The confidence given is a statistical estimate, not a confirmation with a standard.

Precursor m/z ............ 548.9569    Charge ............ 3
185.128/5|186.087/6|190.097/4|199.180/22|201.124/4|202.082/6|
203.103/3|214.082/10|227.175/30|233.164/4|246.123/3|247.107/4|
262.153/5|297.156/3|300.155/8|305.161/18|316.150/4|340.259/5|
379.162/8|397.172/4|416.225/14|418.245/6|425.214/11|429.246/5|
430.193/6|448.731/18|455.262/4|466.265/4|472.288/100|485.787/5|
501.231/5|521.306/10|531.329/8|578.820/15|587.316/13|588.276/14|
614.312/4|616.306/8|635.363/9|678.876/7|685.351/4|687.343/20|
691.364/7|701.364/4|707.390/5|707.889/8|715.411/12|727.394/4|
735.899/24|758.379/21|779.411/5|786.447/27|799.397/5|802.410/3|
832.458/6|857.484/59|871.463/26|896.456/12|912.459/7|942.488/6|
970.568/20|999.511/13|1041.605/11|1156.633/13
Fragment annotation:
mz,ion
472.288,y4
587.316,y5
715.411,y6
786.447,y7
857.484,y8
429.246,y8^2+
970.568,y9
485.787,y9^2+
1041.605,y10
521.306,y10^2+
1156.633,y11
578.820,y11^2+
635.363,y12^2+
678.876,y13^2+
707.390,y14^2+
735.899,y15^2+
779.411,y16^2+
455.262,y4-17
214.082,b3-18
185.128,int. AI
201.124,int. SL
202.082,int. SGG
300.155,int. LDA
316.150,int. SLD
707.889,y14^2+ M+1
ID: SSGGSLDAIAAKDPSLR (confidence 99%)
Modifications: none | Mass error: +0.6 ppm | Source protein: Peptidyl-prolyl cis-trans isomerase, PpiC-type (CT0203, Q8KFW7) | Observed mass: 1643.849 Da
Probable co-eluting peptide: ILLAAAEPGSR (2+, m/z 549.32): b2 227.175, y2 262.153, b3 340.259, y4 416.225, y6 616.306, y7 687.343, y8 758.379, y9 871.463

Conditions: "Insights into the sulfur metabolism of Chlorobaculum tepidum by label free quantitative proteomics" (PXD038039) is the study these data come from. In terms of species, the sample is from Chlorobaculum tepidum TLS. The sample: material: whole cell lysate; time: 40 hours post incubation. Proteolysis: trypsin. Frag. method: HCD.